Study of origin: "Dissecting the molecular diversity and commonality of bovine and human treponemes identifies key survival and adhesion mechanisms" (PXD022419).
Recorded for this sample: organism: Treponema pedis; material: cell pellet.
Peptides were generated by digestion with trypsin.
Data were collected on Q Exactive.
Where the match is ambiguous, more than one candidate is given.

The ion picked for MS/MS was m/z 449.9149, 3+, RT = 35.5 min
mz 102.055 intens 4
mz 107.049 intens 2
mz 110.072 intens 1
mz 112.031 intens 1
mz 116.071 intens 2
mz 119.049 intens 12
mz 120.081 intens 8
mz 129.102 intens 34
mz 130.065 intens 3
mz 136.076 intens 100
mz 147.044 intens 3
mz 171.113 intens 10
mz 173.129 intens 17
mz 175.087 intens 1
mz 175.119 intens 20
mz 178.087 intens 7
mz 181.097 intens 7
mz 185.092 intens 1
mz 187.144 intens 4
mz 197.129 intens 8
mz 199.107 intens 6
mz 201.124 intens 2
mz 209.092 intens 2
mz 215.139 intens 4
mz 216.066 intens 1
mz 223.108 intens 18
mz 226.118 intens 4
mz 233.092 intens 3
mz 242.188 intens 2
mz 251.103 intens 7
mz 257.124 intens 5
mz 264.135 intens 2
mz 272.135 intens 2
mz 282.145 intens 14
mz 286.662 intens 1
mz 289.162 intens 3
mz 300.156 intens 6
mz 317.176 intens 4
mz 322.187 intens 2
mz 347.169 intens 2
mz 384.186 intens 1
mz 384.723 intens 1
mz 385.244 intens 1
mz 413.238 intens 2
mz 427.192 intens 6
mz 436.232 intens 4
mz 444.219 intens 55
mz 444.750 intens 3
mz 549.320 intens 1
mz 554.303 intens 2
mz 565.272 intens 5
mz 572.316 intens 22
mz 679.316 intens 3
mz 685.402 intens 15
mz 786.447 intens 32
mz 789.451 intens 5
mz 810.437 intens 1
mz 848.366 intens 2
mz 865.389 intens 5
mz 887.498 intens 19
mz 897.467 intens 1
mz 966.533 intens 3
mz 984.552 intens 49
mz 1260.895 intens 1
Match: YSLPTTLKPGDR (prob. 99%)
Elemental formula: C60H98N16O19 | Explained intensity: 76% | Backbone bonds with an ion: 9 of 11 | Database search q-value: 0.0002 | Protein: ornithine decarboxylase (TPE_1508, S6A023) | Residues: 348-359
Peak labels:
ion	m/z
imm. Y	136.08
y(4)	444.22
y(9)	984.55
y(7)	786.45
y(5)	572.32
y(1)	175.12
y(8)	887.50
a(2)	223.11
internal SL-CO	173.13
y(6)	685.40
internal PTT-H2O	282.15
internal PT-CO	171.11
internal TL-H2O	197.13
b(2)	251.10
internal PT-H2O	181.10
internal PT	199.11
internal PTT	300.16
y(4)-NH3	427.19
internal TL	215.14
internal TL-CO	187.14
b(2)-H2O	233.09
y(9)-H2O	966.53
y(2)-H2O	272.14
y(3)	347.17
internal LPTT	413.24
internal SL	201.12
internal LK	242.19
y(5)-H2O	554.30
y(10)²⁺	549.32
y(5)²⁺	286.66
y(7)-H2O²⁺	384.72